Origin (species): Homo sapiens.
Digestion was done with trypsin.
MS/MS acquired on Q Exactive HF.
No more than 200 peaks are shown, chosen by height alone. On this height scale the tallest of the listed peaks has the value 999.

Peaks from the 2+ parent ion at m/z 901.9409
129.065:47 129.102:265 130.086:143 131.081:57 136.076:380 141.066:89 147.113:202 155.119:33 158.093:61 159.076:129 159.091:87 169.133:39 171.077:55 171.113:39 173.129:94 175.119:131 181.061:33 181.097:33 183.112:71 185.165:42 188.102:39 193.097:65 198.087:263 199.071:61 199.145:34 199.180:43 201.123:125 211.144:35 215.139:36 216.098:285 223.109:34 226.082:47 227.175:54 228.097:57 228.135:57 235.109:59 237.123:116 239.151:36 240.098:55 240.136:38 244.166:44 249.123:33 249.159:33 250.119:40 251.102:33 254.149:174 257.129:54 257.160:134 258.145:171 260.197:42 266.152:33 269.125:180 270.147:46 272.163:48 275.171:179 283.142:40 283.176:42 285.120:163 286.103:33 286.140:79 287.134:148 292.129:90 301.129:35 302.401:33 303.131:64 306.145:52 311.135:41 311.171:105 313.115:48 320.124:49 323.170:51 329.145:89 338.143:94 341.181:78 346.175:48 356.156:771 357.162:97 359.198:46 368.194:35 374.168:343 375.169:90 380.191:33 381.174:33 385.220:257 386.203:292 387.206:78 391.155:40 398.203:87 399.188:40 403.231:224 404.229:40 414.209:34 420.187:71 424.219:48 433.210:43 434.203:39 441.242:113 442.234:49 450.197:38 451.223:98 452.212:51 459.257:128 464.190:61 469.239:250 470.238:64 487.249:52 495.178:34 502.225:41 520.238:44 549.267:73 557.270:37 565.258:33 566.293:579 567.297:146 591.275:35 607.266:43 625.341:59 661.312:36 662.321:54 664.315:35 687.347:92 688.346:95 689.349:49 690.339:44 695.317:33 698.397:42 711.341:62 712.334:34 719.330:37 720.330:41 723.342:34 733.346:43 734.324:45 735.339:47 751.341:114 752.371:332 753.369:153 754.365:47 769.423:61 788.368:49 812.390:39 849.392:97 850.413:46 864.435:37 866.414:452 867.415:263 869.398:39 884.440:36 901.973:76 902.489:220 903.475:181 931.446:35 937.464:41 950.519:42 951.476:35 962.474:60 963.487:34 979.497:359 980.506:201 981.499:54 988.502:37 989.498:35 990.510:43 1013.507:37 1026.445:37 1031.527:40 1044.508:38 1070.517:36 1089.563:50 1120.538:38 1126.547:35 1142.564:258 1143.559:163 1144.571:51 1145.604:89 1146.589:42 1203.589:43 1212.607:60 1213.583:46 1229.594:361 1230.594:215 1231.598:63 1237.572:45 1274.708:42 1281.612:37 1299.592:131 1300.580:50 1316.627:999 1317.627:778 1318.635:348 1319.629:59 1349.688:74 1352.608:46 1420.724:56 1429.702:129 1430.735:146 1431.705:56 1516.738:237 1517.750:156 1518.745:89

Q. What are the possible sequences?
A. ASQSISSYLNWYQQK 99%

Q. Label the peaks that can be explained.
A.
147.11 → y1+
275.17 → y2+
403.23 → y3+
566.29 → y4+
752.37 → y5+
866.41 → y6+
979.50 → y7+
1142.56 → y8+
1229.59 → y9+
1316.63 → y10+
1429.70 → y11+
1516.74 → y12+
159.08 → b2+
287.13 → b3+
374.17 → b4+
487.25 → b5+
661.31 → b7+
937.46 → b9+
1237.57 → b11+
129.10 → y1-H2O+
130.09 → y1-NH3+
257.16 → y2-H2O+
258.15 → y2-NH3+
385.22 → y3-H2O+
386.20 → y3-NH3+
549.27 → y4-NH3+
735.34 → y5-NH3+
849.39 → y6-NH3+
962.47 → y7-NH3+
1299.59 → y10-NH3+
141.07 → b2-H2O+
269.13 → b3-H2O+
356.16 → b4-H2O+
469.24 → b5-H2O+
131.08 → a2+
459.26 → a5+
173.13 → int. SI-CO
183.11 → int. SI-H2O
188.10 → int. SQ-CO
198.09 → int. SQ-H2O
201.12 → int. SI
216.10 → int. SQ
223.11 → int. SY-CO
228.14 → int. LN
251.10 → int. SY
285.12 → int. SQS-H2O
292.13 → int. YQ
301.13 → int. NW
303.13 → int. SQS
420.19 → int. YQQ
464.19 → int. NWY
136.08 → immonium Y
159.09 → immonium W
357.16 → b4-H2O+ isotope
375.17 → b4+ isotope
387.21 → y3-NH3+ isotope
470.24 → b5-H2O+ isotope
567.30 → y4+ isotope
753.37 → y5+ isotope
867.42 → y6+ isotope
980.51 → y7+ isotope
1143.56 → y8+ isotope
1144.57 → y8+ 2nd isotope
1230.59 → y9+ isotope
1231.60 → y9+ 2nd isotope
1317.63 → y10+ isotope
1318.64 → y10+ 2nd isotope
1319.63 → y10+ 3rd isotope
1517.75 → y12+ isotope
1518.75 → y12+ 2nd isotope

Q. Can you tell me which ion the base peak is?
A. The m/z 1316.627 peak is y10+, meaning the last 10 residues (SSYLNWYQQK), charge 1+.

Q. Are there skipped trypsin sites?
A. No missed cleavages.

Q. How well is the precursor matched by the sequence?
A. Error +2.1 ppm vs. calculated m/z 901.9390.

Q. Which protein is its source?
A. Immunoglobulin kappa variable 1-39 (IGKV1-39, P01597), residues 47 to 61.